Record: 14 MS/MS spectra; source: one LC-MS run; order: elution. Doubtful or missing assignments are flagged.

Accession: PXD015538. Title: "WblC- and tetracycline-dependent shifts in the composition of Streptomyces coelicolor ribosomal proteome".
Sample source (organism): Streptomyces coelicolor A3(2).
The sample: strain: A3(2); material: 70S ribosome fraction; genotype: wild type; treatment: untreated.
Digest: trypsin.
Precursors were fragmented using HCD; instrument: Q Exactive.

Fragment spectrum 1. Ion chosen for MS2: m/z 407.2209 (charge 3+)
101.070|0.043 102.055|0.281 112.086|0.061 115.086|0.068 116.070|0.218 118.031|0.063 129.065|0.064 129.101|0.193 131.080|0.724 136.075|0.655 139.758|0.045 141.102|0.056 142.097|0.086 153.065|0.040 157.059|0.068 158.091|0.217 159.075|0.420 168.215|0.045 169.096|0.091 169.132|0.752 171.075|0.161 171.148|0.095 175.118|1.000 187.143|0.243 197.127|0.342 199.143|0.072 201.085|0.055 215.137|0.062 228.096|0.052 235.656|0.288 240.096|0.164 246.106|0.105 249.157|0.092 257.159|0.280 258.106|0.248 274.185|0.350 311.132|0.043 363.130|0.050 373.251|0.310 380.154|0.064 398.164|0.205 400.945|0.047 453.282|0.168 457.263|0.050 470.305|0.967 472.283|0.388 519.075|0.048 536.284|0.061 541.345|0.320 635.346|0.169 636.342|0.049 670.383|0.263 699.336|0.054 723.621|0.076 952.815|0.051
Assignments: 175.118 (y1), 274.185 (y2), 373.251 (y3), 470.305 (y4), 235.656 (y4^2+), 541.345 (y5), 670.383 (y6), 159.075 (b2), 246.106 (b3), 158.091 (y1-NH3), 257.159 (y2-NH3), 453.282 (y4-NH3), 228.096 (b3-H2O), 131.080 (a2), 141.102 (AP-CO internal), 169.096 (AP internal), 169.132 (PV-CO internal), 171.148 (VV-CO internal), 187.143 (TI-CO internal), 197.127 (PV internal), 199.143 (VV internal), 201.085 (EA internal), 215.137 (TI internal), 102.055 (immonium E), 112.086 (immonium R-NH3)
Ranking:
1. SASSTIEAPVVR with an M+3 precursor [90%]
Modifications: none | Theoretical neutral mass: 1215.6459 Da | Share of listed intensity explained: 68% | Taxon: Streptomyces coelicolor

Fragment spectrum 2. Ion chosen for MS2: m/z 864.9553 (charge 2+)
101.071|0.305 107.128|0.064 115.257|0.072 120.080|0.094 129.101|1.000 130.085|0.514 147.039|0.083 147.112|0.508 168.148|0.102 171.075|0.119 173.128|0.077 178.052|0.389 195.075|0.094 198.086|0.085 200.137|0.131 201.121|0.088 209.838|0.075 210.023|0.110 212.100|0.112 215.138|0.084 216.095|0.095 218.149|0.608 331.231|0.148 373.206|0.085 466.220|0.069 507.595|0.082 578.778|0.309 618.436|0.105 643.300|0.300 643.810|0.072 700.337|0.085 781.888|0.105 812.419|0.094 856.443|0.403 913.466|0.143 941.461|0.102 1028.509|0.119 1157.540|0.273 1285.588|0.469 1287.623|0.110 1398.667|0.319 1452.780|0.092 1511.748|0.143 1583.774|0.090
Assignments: 147.112 (y1), 218.149 (y2), 331.231 (y3), 216.095 (b2), 856.443 (b7), 913.466 (b8), 578.778 (b10^2+), 1285.588 (b11), 643.300 (b11^2+), 1398.667 (b12), 1511.748 (b13), 129.101 (y1-H2O), 130.085 (y1-NH3), 200.137 (y2-H2O), 201.121 (y2-NH3), 198.086 (b2-H2O), 101.071 (a1)
Ranking:
1. (cam)-ASELRELGNEELLAK [70%]

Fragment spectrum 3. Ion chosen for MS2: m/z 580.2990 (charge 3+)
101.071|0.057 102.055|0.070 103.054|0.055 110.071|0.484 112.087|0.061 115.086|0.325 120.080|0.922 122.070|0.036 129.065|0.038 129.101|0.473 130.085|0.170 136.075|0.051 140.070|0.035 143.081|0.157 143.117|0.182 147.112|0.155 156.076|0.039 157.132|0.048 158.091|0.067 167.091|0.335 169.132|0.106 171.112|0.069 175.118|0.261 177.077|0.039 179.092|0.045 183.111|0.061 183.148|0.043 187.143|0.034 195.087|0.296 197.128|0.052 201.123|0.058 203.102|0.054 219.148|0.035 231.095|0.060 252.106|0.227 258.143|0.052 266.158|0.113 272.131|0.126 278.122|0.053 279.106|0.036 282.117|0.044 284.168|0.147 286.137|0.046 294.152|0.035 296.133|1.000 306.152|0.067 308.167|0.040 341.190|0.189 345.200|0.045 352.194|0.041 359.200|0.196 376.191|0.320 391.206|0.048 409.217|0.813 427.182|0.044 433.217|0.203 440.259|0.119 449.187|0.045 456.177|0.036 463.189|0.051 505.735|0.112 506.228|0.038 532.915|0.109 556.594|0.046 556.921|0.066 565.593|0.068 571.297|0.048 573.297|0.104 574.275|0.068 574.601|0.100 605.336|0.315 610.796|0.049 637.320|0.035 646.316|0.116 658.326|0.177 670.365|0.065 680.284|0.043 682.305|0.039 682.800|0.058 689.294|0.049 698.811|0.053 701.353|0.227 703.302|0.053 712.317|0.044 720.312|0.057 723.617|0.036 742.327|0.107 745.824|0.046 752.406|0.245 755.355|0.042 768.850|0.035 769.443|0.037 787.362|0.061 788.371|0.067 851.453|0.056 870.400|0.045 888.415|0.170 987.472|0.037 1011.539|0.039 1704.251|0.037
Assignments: 147.112 (y1), 284.168 (y2), 341.190 (y3), 440.259 (y4), 571.297 (y5), 658.326 (y6), 787.362 (y7), 888.415 (y8), 987.472 (y9), 296.133 (b2), 409.217 (b3), 605.336 (b5), 752.406 (b6), 129.101 (y1-H2O), 130.085 (y1-NH3), 266.158 (y2-H2O), 870.400 (y8-H2O), 278.122 (b2-H2O), 391.206 (b3-H2O), 167.091 (GH-CO internal), 169.132 (PV-CO internal), 183.111 (VT-H2O internal), 195.087 (GH internal), 197.128 (PV internal), 201.123 (VT internal), 203.102 (TE-CO internal), 231.095 (TE internal), 294.152 (VGH internal), 308.167 (H(cam)I internal), 102.055 (immonium E), 110.071 (immonium H), 120.080 (immonium F)
Ranking:
1. TH(cam)IPVFVTESMVGHK [50%]
2. (cam)-THIPVFVTESMVGHK [20%]
Too few site-determining ions to place the modification firmly.

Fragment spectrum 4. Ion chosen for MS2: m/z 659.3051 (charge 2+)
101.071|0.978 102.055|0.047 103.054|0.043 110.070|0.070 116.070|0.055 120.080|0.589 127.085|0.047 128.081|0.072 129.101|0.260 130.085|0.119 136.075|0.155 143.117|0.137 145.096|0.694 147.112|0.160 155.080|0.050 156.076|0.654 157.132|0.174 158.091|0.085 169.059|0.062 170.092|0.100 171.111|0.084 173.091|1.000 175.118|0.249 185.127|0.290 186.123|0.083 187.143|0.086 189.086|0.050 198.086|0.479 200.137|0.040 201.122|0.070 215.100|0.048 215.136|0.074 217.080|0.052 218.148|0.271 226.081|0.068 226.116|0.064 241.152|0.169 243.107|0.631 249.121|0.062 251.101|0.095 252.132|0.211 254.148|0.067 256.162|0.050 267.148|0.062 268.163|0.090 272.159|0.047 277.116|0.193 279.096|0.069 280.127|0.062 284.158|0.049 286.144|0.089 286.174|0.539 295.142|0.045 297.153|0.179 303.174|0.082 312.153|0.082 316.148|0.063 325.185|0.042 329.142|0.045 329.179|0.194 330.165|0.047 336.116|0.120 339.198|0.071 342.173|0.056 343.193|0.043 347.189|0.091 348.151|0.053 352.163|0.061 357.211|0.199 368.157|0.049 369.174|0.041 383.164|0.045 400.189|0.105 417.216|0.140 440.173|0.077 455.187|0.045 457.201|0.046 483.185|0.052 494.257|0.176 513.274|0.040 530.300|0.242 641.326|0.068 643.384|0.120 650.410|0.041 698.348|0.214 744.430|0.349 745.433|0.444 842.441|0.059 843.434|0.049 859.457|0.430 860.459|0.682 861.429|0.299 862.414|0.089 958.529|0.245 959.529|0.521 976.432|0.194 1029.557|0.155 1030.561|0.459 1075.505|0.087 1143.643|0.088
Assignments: 147.112 (y1), 218.148 (y2), 347.189 (y3), 494.257 (y4), 641.326 (y5), 698.348 (y6), 976.432 (y8), 1075.505 (y9), 243.107 (b2), 342.173 (b3), 457.201 (b4), 129.101 (y1-H2O), 130.085 (y1-NH3), 200.137 (y2-H2O), 201.122 (y2-NH3), 329.179 (y3-H2O), 330.165 (y3-NH3), 226.081 (b2-NH3), 440.173 (b4-NH3), 101.071 (a1), 329.142 (NVD internal), 336.116 (DYG internal), 348.151 (FEA internal), 352.163 (GFF internal), 368.157 (YGF internal), 483.185 (DYGF internal), 102.055 (immonium E), 120.080 (immonium F), 136.075 (immonium Y)
Ranking:
1. (cam)-ANVDYGFFEAK [65%]

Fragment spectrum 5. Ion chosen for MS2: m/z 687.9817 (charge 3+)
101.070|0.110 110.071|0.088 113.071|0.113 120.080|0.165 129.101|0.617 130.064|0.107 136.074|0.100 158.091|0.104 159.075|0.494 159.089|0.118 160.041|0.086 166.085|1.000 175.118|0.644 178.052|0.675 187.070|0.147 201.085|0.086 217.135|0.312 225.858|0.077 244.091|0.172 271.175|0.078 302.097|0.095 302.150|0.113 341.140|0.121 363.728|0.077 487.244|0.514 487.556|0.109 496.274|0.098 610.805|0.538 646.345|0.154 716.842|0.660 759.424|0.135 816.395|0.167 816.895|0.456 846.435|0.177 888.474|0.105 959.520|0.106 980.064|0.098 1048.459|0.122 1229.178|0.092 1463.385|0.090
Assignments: 175.118 (y1), 496.274 (y7^2+), 610.805 (y10^2+), 716.842 (y12^2+), 816.395 (y14^2+), 187.070 (b2), 302.097 (b3), 158.091 (y1-NH3), 159.075 (a2), 101.070 (immonium Q), 120.080 (immonium F), 159.089 (immonium W), 816.895 (y14^2+ isotope)
Ranking:
1. DADQAQPDGGDRWFEVVR with an M+1 precursor [90%]
Modifications: none | Theoretical neutral mass: 2059.9348 Da | Share of listed intensity explained: 41% | Taxon: Streptomyces coelicolor

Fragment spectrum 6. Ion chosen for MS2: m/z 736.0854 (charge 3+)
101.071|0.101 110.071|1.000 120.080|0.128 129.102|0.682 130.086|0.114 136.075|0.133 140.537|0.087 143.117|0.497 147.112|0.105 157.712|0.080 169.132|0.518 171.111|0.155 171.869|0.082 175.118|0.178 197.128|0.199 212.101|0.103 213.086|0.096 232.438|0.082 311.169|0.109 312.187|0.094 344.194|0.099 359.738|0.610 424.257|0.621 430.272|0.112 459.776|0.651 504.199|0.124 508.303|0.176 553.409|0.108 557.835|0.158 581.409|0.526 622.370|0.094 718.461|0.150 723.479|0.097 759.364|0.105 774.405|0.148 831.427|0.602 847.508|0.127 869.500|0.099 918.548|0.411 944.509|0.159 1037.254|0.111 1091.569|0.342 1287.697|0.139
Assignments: 175.118 (y1), 430.272 (y4), 344.194 (y7^2+), 774.405 (y8), 831.427 (y9), 944.509 (y10), 1091.569 (y11), 1287.697 (y13), 581.409 (b5), 718.461 (b6), 359.738 (b6^2+), 847.508 (b7), 424.257 (b7^2+), 918.548 (b8), 459.776 (b8^2+), 508.303 (b9^2+), 557.835 (b10^2+), 622.370 (b11-H2O^2+), 143.117 (LG-CO internal), 169.132 (PV-CO internal), 171.111 (LG internal), 197.128 (PV internal), 110.071 (immonium H), 120.080 (immonium F)
Ranking:
1. RLIVVHEAPVFLGSGAEIAAR with an M+1 precursor [99%]
Modifications: none | Theoretical neutral mass: 2204.2430 Da | Share of listed intensity explained: 76% | Taxon: Streptomyces coelicolor

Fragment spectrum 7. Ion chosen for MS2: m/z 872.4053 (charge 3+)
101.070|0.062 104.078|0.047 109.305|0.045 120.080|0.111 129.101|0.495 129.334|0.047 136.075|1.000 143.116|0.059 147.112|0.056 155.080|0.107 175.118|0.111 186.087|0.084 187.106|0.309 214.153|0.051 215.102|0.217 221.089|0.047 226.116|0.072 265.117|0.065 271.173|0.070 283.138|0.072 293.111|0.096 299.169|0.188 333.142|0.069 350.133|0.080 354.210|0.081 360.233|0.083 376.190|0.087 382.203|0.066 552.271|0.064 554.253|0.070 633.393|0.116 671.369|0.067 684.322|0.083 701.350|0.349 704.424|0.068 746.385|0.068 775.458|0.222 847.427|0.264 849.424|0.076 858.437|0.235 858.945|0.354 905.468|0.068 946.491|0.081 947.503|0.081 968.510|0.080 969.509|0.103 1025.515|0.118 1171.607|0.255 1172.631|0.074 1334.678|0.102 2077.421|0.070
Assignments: 175.118 (y1), 360.233 (y3), 746.385 (y6), 847.427 (y7), 946.491 (y8), 1171.607 (y11), 1334.678 (y12), 858.437 (y17^2+), 215.102 (b2), 849.424 (y17-H2O^2+), 187.106 (a2), 186.087 (GAG internal), 226.116 (PGA internal), 283.138 (PGAG internal), 350.133 (YEG internal), 382.203 (PGAGV internal), 136.075 (immonium Y), 858.945 (y17^2+ isotope), 947.503 (y8 isotope)
Ranking:
1. DVYEGYGDPGAGVYGPAVTWAEGKR with an M+1 precursor [90%]
Modifications: none | Theoretical neutral mass: 2613.2136 Da | Share of listed intensity explained: 52% | Taxon: Streptomyces coelicolor

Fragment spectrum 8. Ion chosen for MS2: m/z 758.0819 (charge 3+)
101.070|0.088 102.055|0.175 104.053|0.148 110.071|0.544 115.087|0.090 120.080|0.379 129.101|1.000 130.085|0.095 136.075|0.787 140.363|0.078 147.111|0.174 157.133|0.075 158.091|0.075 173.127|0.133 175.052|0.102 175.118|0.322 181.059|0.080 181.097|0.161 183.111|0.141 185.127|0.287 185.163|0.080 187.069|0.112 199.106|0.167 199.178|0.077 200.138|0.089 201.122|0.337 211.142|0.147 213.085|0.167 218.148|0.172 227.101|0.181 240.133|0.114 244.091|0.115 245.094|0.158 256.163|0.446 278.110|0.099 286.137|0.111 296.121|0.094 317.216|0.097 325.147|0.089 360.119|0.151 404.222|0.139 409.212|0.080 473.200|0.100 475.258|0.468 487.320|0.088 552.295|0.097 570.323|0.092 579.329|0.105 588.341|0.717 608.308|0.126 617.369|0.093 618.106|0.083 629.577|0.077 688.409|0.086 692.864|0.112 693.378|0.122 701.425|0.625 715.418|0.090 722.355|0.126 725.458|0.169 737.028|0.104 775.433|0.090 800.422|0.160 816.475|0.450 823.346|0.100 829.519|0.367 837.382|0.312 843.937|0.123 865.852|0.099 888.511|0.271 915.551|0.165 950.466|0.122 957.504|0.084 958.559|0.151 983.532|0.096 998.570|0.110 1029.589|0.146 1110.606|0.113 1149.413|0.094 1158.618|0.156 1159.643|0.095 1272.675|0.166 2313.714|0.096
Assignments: 147.111 (y1), 218.148 (y2), 317.216 (y3), 487.320 (y5), 816.475 (y8), 915.551 (y9), 1158.618 (y12), 692.864 (y14^2+), 888.511 (b8), 129.101 (y1-H2O), 130.085 (y1-NH3), 200.138 (y2-H2O), 201.122 (a2), 244.091 (EGG internal), 256.163 (LAA internal), 286.137 (GEV internal), 102.055 (immonium E), 136.075 (immonium Y)
Ranking:
1. LDKLAALYPEGGEVTVEGLVAK [90%]
Modifications: none | Theoretical neutral mass: 2271.2362 Da | Share of listed intensity explained: 32% | Taxon: Streptomyces coelicolor

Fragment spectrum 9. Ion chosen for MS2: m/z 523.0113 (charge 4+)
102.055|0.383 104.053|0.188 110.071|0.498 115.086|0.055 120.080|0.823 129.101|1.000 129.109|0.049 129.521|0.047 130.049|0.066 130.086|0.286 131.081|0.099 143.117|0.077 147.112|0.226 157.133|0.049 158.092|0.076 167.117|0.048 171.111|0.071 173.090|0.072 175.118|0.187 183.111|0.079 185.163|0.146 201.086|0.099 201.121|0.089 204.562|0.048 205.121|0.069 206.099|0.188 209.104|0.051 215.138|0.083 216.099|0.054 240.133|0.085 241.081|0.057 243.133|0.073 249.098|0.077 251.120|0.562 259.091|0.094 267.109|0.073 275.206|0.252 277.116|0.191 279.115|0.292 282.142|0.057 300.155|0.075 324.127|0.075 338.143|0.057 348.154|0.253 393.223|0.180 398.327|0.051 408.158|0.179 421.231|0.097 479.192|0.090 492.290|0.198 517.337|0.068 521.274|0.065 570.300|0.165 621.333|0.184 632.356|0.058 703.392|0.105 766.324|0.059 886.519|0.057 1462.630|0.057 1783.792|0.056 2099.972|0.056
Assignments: 147.112 (y1), 275.206 (y2), 517.337 (y4), 632.356 (y5), 703.392 (y6), 570.300 (y10^2+), 279.115 (b2), 408.158 (b3), 479.192 (b4), 129.101 (y1-H2O), 130.086 (y1-NH3), 251.120 (a2), 143.117 (AV-CO internal), 171.111 (AV internal), 173.090 (EA-CO internal), 201.086 (EA internal), 209.104 (HA internal), 215.138 (EL-CO internal), 241.081 (EE-H2O internal), 243.133 (EL internal), 249.098 (EH-H2O internal), 259.091 (EE internal), 267.109 (EH internal), 277.116 (FE internal), 282.142 (EAV-H2O internal), 300.155 (EAV internal), 324.127 (HAD internal), 338.143 (AEH internal), 348.154 (FEA internal), 102.055 (immonium E), 104.053 (immonium M), 110.071 (immonium H), 120.080 (immonium F)
Ranking:
1. MFEAVEELVAEHADLEKK with an M+1 precursor [99%]
Modifications: none | Theoretical neutral mass: 2087.0245 Da | Share of listed intensity explained: 73% | Taxon: Streptomyces coelicolor

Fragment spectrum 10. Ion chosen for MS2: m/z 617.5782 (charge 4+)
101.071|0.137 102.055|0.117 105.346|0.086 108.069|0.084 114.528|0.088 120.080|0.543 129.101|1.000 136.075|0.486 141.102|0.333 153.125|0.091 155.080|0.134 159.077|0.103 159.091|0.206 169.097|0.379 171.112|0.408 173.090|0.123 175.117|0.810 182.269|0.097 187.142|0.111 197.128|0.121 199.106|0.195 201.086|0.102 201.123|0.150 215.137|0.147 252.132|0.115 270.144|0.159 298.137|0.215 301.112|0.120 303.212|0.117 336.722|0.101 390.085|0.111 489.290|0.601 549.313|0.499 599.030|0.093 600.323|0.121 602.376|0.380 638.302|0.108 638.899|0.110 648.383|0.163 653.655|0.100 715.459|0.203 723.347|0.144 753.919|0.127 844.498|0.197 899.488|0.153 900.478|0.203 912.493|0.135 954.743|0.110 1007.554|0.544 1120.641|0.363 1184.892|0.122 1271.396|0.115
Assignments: 175.117 (y1), 303.212 (y2), 489.290 (y3), 602.376 (y4), 715.459 (y5), 844.498 (y6), 1007.554 (y7), 1120.641 (y8), 199.106 (b2), 270.144 (b3), 753.919 (y11-NH3^2+), 252.132 (b3-H2O), 171.112 (a2), 141.102 (PA-CO internal), 159.077 (TG internal), 169.097 (PA internal), 173.090 (AE-CO internal), 187.142 (LT-CO internal), 197.128 (LT-H2O internal), 201.086 (AE internal), 215.137 (LT internal), 298.137 (PAE internal), 301.112 (GDQ internal), 101.071 (immonium Q), 102.055 (immonium E), 120.080 (immonium F), 136.075 (immonium Y), 159.091 (immonium W)
Ranking:
1. TPAETGLTGDQFKLYELIWKR with an M+1 precursor [98%]
Modifications: none | Theoretical neutral mass: 2465.2955 Da | Share of listed intensity explained: 64% | Taxon: Streptomyces coelicolor

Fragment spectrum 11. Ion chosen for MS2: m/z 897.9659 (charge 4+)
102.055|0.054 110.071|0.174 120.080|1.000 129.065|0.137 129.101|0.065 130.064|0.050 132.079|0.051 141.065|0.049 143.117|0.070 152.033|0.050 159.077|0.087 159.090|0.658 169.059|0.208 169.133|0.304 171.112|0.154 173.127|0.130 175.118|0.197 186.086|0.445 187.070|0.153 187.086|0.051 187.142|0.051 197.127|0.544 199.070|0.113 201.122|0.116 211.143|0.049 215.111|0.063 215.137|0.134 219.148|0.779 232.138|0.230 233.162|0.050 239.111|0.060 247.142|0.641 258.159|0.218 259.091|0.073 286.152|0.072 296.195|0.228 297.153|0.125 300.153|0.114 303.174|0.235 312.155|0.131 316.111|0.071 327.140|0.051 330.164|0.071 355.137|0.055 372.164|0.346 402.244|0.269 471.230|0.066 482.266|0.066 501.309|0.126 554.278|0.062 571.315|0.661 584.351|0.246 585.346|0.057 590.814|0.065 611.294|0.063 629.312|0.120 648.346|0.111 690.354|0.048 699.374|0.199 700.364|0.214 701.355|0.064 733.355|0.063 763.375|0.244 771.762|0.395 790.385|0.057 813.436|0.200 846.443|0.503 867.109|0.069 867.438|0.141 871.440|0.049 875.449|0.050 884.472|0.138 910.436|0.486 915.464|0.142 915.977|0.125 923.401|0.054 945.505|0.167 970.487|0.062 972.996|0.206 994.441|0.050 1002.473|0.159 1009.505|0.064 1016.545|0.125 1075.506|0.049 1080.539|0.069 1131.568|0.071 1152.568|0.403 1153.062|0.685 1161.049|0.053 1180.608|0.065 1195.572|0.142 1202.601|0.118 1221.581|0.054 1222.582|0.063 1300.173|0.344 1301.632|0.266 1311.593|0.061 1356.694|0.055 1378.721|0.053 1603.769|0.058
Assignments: 571.315 (y5), 700.364 (y6), 813.436 (y7), 884.472 (y8), 1180.608 (y11), 590.814 (y11^2+), 1378.721 (y13), 915.464 (y17^2+), 972.996 (y18^2+), 1152.568 (y21^2+), 1300.173 (y24^2+), 867.109 (y24^3+), 1356.694 (y25^2+), 247.142 (b2), 875.449 (b8), 867.438 (y8-NH3), 1195.572 (b22-NH3^2+), 219.148 (a2), 296.195 (PVV internal), 297.153 (PAQ internal), 300.153 (LGE internal), 312.155 (ESL-H2O internal), 316.111 (GEE internal), 330.164 (ESL internal), 482.266 (PVER internal), 102.055 (immonium E), 110.071 (immonium H), 120.080 (immonium F), 1153.062 (y21^2+ isotope)
Ranking:
1. VFLGEESLLPVVPFDDRSHAPTPAQALEPVERA with an M+2 precursor [90%]
Modifications: none | Theoretical neutral mass: 3585.8467 Da | Share of listed intensity explained: 41% | Taxon: Streptomyces coelicolor

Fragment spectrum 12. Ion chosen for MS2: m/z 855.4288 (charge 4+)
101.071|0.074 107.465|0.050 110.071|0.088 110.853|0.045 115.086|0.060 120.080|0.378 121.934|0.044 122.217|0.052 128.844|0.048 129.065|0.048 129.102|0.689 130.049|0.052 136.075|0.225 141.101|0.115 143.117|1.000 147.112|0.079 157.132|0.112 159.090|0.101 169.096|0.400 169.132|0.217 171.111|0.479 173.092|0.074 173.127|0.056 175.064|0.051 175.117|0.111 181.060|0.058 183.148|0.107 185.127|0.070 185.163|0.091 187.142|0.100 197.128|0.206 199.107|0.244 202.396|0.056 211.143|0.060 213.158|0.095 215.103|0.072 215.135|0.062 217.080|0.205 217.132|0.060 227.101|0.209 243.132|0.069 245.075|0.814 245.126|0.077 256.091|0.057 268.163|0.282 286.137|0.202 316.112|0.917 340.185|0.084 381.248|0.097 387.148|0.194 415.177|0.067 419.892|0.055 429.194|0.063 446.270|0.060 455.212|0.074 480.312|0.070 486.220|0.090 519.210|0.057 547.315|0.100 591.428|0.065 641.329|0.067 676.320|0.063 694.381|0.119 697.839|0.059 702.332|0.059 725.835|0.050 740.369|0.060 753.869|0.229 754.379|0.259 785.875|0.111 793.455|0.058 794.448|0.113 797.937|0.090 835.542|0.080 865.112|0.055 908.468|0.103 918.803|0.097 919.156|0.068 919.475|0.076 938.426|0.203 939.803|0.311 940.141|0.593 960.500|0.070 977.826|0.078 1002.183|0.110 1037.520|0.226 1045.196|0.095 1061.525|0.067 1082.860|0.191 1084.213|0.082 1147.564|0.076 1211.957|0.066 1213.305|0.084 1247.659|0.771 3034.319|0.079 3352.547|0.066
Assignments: 175.117 (y1), 446.270 (y4), 547.315 (y5), 694.381 (y6), 793.455 (y7), 908.468 (y8), 1037.520 (y9), 1247.659 (y11), 697.839 (y12^2+), 754.379 (y13^2+), 939.803 (y24^3+), 171.111 (b2), 286.137 (b3), 415.177 (b4), 486.220 (b5), 702.332 (b13-H2O^2+), 143.117 (a2), 316.112 (DEA internal), 340.185 (IPE internal), 429.194 (DEAI internal), 455.212 (PIED internal), 120.080 (immonium F), 940.141 (y24^3+ isotope)
Ranking:
1. AVDEAIPEPERDVDKPFLM(ox)PIEDVFTITGR with an M+3 precursor [90%]
Modifications: oxidation on M19 | Theoretical neutral mass: 3414.7017 Da | Share of listed intensity explained: 42% | Taxon: Streptomyces coelicolor

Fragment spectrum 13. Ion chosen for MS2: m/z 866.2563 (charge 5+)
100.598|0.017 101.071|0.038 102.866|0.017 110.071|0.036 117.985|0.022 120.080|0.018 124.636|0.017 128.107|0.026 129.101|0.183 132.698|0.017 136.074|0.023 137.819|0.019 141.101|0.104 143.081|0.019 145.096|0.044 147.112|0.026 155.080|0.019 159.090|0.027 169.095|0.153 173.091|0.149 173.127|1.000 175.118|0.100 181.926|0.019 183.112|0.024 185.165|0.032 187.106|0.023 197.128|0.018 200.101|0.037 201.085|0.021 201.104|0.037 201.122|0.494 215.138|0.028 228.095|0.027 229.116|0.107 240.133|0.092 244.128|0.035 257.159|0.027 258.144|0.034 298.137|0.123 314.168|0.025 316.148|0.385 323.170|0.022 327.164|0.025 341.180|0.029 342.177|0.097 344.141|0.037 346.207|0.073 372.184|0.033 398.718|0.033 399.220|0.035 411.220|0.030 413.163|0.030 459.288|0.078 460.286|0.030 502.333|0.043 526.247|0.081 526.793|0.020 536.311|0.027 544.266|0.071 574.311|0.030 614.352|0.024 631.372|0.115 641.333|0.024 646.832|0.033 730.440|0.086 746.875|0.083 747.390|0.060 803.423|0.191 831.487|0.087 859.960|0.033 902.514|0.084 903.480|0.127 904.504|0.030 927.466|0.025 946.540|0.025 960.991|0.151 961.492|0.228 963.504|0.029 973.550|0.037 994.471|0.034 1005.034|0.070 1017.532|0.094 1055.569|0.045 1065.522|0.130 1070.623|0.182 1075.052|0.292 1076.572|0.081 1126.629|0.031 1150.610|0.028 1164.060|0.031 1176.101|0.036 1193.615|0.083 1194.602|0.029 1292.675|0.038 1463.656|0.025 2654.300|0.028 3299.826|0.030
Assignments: 175.118 (y1), 502.333 (y4), 631.372 (y5), 730.440 (y6), 831.487 (y7), 902.514 (y8), 973.550 (y9), 1070.623 (y10), 173.091 (b2), 244.128 (b3), 372.184 (b4), 544.266 (b6), 614.352 (y5-NH3), 155.080 (b2-H2O), 1292.675 (b13-NH3), 145.096 (a2), 101.071 (immonium Q), 120.080 (immonium F), 159.090 (immonium W)
Ranking:
1. TAAQATTALVQRPFEGLAGEC(cam)DWVALRELVPAATVELTLR with an M+3 precursor [80%]
2. TAAQATTALVQ(deam)RPFEGLAGEC(cam)DWVALRELVPAATVELTLR with an M+2 precursor [5%]
Deamidation and a 13C precursor both add about 1 Da.
Taxon: Streptomyces coelicolor

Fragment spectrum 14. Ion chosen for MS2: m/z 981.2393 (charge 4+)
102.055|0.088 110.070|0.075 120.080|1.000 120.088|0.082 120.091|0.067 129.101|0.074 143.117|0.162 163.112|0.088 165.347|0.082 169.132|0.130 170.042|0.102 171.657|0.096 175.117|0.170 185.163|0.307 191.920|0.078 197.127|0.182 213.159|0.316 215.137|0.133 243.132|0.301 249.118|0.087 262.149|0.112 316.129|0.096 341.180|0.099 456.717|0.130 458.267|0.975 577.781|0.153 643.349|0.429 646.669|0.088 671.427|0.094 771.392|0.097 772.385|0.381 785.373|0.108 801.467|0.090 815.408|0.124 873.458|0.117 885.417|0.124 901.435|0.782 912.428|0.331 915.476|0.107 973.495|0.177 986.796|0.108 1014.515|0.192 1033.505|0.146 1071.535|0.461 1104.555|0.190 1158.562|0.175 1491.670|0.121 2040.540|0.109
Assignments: 175.117 (y1), 262.149 (y2), 458.267 (y4), 643.349 (y6), 772.385 (y7), 901.435 (y8), 1014.515 (y9), 1071.535 (y10), 1158.562 (y11), 885.417 (b16-H2O^2+), 249.118 (a2), 169.132 (PV-CO internal), 185.163 (VL-CO internal), 197.127 (PV internal), 213.159 (VL internal), 215.137 (TL internal), 243.132 (LE internal), 102.055 (immonium E), 120.080 (immonium F)
Ranking:
1. FEDGTLGLALNLEEREIGC(cam)VVLGEFSGIEEGQPVSR with an M+2 precursor [85%]
Modifications: carbamidomethylation on C19 | Theoretical neutral mass: 3918.9309 Da | Share of listed intensity explained: 65% | Taxon: Streptomyces coelicolor